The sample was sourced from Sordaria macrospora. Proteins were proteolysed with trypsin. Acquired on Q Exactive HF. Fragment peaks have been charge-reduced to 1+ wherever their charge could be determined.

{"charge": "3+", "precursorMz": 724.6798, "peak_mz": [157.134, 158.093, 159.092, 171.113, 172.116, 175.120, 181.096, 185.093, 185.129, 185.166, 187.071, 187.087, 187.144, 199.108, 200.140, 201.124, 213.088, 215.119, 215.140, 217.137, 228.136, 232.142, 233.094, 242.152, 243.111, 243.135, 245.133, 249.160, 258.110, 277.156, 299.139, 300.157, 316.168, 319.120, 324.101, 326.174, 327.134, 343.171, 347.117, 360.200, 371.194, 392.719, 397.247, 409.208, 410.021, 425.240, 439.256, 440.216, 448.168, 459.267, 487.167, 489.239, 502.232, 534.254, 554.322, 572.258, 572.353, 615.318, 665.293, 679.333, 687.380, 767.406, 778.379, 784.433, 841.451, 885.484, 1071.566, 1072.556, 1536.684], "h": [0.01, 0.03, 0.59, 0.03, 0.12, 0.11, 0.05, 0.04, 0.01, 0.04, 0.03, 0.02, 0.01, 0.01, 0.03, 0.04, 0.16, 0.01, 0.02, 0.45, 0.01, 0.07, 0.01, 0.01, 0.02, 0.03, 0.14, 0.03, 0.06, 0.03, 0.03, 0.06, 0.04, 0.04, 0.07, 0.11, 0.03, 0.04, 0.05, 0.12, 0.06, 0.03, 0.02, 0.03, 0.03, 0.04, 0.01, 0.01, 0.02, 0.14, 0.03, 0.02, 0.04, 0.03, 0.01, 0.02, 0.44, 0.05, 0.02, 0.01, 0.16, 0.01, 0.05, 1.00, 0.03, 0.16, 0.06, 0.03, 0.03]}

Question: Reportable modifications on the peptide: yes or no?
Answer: Yes, specifically carbamidomethylation on C9.

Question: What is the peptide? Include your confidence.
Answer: MLAGELYYC[Carbamidomethyl]WTPDLVQGR
Estimated confidence: almost certain, 99%

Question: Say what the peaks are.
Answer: 157.134 [internal LA-CO]; 158.093 [y1-NH3]; 159.092 [Imm-W]; 171.113 [internal TP-CO]; 175.120 [y1]; 181.096 [internal TP-H2O]; 185.093 [internal PD-CO]; 185.129 [internal LA]; 187.071 [internal GE]; 199.108 [internal TP]; 200.140 [internal VQ-CO]; 213.088 [internal PD]; 215.140 [internal EL-CO]; 217.137 [a2]; 228.136 [internal VQ]; 232.142 [y2]; 242.152 [internal LAG]; 243.135 [internal EL]; 245.133 [b2]; 249.160 [internal LY-CO]; 258.110 [internal AGE]; 277.156 [internal LY]; 299.139 [internal YY-CO]; 300.157 [internal GEL]; 316.168 [b3]; 319.120 [internal C[Carbamidomethyl]W-CO]; 324.101 [internal YC[Carbamidomethyl]]; 326.174 [internal PDL]; 327.134 [internal YY]; 343.171 [y3-NH3]; 347.117 [internal C[Carbamidomethyl]W]; 360.200 [y3]; 371.194 [internal LAGE]; 392.719 [y7++]; 425.240 [internal PDLV]; 440.216 [internal LYY]; 448.168 [internal C[Carbamidomethyl]WT]; 459.267 [y4]; 487.167 [internal YYC[Carbamidomethyl]]; 502.232 [b5]; 572.353 [y5]; 615.318 [b6]; 687.380 [y6]; 767.406 [y7-NH3]; 778.379 [b7]; 784.433 [y7]; 885.484 [y8]; 1071.566 [y9]

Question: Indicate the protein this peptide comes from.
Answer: Maltose/galactoside acetyltransferase domain-containing protein (SMACR_08658, A0A8S8ZKL0), residues 25 to 42.

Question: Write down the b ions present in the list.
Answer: b2, b3, b5, b6 and b7.

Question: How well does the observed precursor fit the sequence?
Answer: With a calculated m/z of 724.6799, the error comes to -0.2 ppm.

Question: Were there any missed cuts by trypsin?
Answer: Missed cleavages: none.